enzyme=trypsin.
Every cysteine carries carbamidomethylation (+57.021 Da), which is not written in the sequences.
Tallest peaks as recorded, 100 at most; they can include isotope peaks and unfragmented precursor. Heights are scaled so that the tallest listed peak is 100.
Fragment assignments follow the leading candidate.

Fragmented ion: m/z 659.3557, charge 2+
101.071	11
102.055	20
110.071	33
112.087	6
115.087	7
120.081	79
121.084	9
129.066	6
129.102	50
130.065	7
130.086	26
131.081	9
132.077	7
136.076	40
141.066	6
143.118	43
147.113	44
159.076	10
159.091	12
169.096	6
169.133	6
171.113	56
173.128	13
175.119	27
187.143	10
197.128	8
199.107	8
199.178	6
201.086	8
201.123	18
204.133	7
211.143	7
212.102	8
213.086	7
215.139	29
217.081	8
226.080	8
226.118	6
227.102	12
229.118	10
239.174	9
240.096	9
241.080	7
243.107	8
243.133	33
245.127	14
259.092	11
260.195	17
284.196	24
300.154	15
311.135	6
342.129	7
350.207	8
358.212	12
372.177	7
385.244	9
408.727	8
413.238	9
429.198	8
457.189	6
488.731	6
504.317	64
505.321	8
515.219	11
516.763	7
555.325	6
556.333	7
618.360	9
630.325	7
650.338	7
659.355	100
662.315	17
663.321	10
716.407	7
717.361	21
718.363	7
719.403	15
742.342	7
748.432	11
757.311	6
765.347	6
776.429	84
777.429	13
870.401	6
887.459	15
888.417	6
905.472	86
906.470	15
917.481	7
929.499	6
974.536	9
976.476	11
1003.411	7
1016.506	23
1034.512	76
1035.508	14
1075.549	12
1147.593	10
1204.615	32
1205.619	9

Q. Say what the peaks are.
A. 147.113 y1+, 260.195 y2+, 504.317 y4+, 618.360 y5+, 719.403 y6+, 776.429 y7+, 905.472 y8+, 1034.512 y9+, 1147.593 y10+, 1204.615 y11+, 171.113 b2+, 284.196 b3+, 413.238 b4+, 129.102 y1-H2O+, 130.086 y1-NH3+, 887.459 y8-H2O+, 1016.506 y9-H2O+, 143.118 a2+, 385.244 a4+, 659.355 prec++, 131.081 internal GT-CO, 141.066 internal GT-H2O, 159.076 internal GT, 212.102 internal NP, 215.139 internal LE-CO, 241.080 internal EE-H2O, 243.133 internal LE, 245.127 internal PF, 259.092 internal EE, 300.154 internal GLE, 358.212 internal PFI, 372.177 internal LEE, 429.198 internal GLEE, 102.055 immonium E, 120.081 immonium F, 121.084 immonium F 13C, 505.321 y4+ 13C, 777.429 y7+ 13C, 906.470 y8+ 13C, 1035.508 y9+ 13C, 1205.619 y11+ 13C

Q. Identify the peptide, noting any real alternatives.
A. LGLEEGTNPFIK
Reliability: 0.99

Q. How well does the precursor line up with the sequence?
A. The mass error is -0.6 ppm, as the calculated m/z is 659.3561.

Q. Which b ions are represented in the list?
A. b2, b3 and b4.

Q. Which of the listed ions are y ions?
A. y1, y2, y4, y5, y6, y7, y8, y9, y10 and y11.